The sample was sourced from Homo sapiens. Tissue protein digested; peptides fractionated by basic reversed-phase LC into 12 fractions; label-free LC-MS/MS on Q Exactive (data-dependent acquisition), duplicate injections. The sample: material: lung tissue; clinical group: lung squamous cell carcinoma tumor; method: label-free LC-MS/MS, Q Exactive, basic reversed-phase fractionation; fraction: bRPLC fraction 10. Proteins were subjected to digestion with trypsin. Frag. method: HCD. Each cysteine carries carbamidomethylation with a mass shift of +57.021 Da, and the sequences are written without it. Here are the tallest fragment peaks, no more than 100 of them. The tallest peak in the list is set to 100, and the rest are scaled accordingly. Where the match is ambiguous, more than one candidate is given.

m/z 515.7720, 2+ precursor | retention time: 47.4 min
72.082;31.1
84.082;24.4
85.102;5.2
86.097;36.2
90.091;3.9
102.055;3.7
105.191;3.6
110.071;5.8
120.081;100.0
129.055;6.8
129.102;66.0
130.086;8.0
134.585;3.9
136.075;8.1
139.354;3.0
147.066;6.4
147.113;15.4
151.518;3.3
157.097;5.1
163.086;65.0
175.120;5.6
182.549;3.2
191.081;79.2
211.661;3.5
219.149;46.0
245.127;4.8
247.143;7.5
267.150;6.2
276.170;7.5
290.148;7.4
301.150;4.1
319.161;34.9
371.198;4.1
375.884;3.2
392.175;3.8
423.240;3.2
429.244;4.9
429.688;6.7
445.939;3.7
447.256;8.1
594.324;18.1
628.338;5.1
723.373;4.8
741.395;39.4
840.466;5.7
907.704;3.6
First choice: [Carbamyl]-FVFFKGDK (firm, 99%)
Elemental formula: C51H71N11O12
Error: +1.0 ppm
Cleavages seen: 6 of 7
Residues whose order the peaks leave open: G6-D7
Peak labels:
m/z 147.113: y1 +K
m/z 319.161: y3 +GD
m/z 447.256: y4 +K
m/z 594.324: y5 +F
m/z 741.395: y6 +F
m/z 371.198: y6++
m/z 840.466: y7 +V
m/z 191.081: b1 +[Carbamyl]-F
m/z 290.148: b2 +V
m/z 129.102: y1-H2O
m/z 130.086: y1-NH3
m/z 301.150: y3-H2O
m/z 429.244: y4-H2O
m/z 163.086: a1
m/z 219.149: int. VF-CO
m/z 247.143: int. VF
m/z 276.170: int. FK
m/z 423.240: int. FFK
m/z 72.082: V immonium
m/z 84.082: K-NH3 immonium
m/z 120.081: F immonium